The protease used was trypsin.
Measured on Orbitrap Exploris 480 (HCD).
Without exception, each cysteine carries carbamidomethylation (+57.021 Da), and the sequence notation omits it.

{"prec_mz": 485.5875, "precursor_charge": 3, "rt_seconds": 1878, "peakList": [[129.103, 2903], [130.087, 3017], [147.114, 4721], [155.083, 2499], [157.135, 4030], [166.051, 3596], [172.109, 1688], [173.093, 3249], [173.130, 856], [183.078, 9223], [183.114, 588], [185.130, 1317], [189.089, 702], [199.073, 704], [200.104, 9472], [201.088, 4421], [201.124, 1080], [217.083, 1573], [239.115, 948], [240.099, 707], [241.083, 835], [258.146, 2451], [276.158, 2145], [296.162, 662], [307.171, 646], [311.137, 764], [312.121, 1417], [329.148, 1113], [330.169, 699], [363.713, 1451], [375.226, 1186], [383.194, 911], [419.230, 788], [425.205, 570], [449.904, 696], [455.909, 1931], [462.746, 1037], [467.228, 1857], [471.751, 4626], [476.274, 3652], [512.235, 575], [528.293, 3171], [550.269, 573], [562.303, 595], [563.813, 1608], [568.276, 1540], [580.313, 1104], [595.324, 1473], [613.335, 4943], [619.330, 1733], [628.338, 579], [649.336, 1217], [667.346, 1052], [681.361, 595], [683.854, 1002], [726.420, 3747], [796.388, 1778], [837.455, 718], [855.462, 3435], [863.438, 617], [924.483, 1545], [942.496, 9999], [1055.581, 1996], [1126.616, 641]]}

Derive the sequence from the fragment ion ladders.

The neutral mass of the precursor (m/z 485.5875, 3+) is 1453.741 Da.

From a start of water plus a proton (19.018), the y ions read from the C-terminal end:
y1 147.114: +128.096 = K
y2 276.158: +129.044 = E
y3 375.226: +99.068 = V
y4 476.274: +101.048 = T
y5 613.335: +137.061 = H
y6 726.420: +113.085 = L/I
y7 855.462: +129.042 = E
y8 942.496: +87.034 = S
y9 1055.581: +113.085 = L/I
y10 1126.616: +71.035 = A
How far from the last y ion to MH+? 328.13 = residues not identified by this step

b ions in order from the N-terminus, measured from a proton (1.007):
b2 200.104: +199.097 = a gap that may be A + Q (this step gives no order)
b3 329.148: +129.044 = a gap consistent with E

Reading, N- to C-terminus: <gap 199.097><gap 129.044>ALSELHTVEK (unresolved stretches are given as masses). Read L as L or I.

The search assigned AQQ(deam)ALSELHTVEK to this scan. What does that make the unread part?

199.097 = AQ (calculated 199.096)
129.044 = Q(deam) (calculated 129.043)
Peptide mass: 1453.741 Da (calculated).

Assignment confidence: 0.98
Fragment matches: 129.103 y1-H2O+, 130.087 y1-NH3+, 147.114 y1+, 157.135 internal AL-CO, 172.109 a2+, 173.093 internal Q(deam)A-CO, 173.130 internal LS-CO, 183.078 b2-NH3+, 183.114 internal LS-H2O, 185.130 internal AL, 189.089 internal SE-CO, 199.073 internal SE-H2O, 200.104 b2+, 201.088 internal Q(deam)A, 201.124 internal LS, 217.083 internal SE, 239.115 internal HT, 258.146 y2-H2O+, 276.158 y2+, 307.171 y5++, 311.137 b3-H2O+, 312.121 b3-NH3+, 329.148 b3+, 330.169 internal LSE, 363.713 y6++, 375.226 y3+, 419.230 y7-H2O++, 462.746 y8-H2O++, 467.228 internal SELH, 471.751 y8++, 476.274 y4+, 528.293 y9++, 563.813 y10++, 595.324 y5-H2O+, 613.335 y5+, 619.330 y11-H2O++, 628.338 y11++, 683.854 y12-NH3++, 726.420 y6+, 837.455 y7-H2O+, 855.462 y7+, 924.483 y8-H2O+, 942.496 y8+, 1055.581 y9+, 1126.616 y10+